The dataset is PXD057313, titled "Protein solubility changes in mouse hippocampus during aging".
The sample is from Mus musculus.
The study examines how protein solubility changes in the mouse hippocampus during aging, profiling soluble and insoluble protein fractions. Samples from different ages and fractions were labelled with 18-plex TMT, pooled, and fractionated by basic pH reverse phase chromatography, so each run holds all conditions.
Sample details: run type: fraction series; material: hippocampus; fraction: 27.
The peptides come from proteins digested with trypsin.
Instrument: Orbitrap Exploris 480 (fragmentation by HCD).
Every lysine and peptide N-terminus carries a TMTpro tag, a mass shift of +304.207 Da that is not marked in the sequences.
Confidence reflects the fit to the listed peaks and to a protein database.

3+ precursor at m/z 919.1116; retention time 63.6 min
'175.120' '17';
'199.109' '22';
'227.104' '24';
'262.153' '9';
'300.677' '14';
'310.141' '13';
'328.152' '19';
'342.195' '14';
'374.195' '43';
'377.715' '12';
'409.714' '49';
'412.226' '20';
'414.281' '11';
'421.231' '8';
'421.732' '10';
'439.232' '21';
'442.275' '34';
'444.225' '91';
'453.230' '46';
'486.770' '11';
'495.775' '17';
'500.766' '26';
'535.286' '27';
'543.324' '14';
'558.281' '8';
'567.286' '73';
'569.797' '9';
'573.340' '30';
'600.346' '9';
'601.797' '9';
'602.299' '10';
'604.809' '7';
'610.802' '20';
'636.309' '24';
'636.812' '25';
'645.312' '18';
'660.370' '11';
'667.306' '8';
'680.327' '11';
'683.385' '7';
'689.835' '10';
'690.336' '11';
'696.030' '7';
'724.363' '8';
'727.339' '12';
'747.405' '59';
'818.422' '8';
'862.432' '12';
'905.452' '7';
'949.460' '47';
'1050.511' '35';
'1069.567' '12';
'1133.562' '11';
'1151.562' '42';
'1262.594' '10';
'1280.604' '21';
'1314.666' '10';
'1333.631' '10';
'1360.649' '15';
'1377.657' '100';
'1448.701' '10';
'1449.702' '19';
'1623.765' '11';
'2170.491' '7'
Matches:
#1 HTGM[Oxidation]ASIDSSAPETTSDSSPTLSR - 99%
Formula: C105[13C]7H184N30[15N]2O46S
Error: +6.9 ppm
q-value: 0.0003
Taxon: Mus musculus
Precursor neutral mass: 2754.313 Da
Order not fixed by the main ion series: I7-D8, P20-L22
Labelled peaks: y1 at 175.12, PT internal at 199.11, PE internal at 227.10, y2 at 262.15, b3++ at 300.68, PET-H2O internal at 310.14, PET internal at 328.15, b4++ at 374.20, b5++ at 409.71, a1 at 414.28, b1 at 442.28, b6-H2O++ at 444.23, b6++ at 453.23, b7-H2O++ at 500.77, b2 at 543.32, b8-H2O++ at 558.28, b8++ at 567.29, y5 at 573.34, b3 at 600.35, b9-H2O++ at 601.80, b9-H2O++ iso1 at 602.30, b9++ at 610.80, b10-H2O++ at 645.31, y6 at 660.37, y13-H2O++ at 680.33, b4-CH4SO at 683.39, b11++ at 689.84, b11++ iso1 at 690.34, y7 at 747.41, b5 at 818.42, y8 at 862.43, b6 at 905.45, y9 at 949.46, y10 at 1050.51, b8-CH4SO at 1069.57, b8 at 1133.56, y11 at 1151.56, y12-H2O at 1262.59, y12 at 1280.60, b11-CH4SO at 1314.67, b11-H2O at 1360.65, y13 at 1377.66, y14 at 1448.70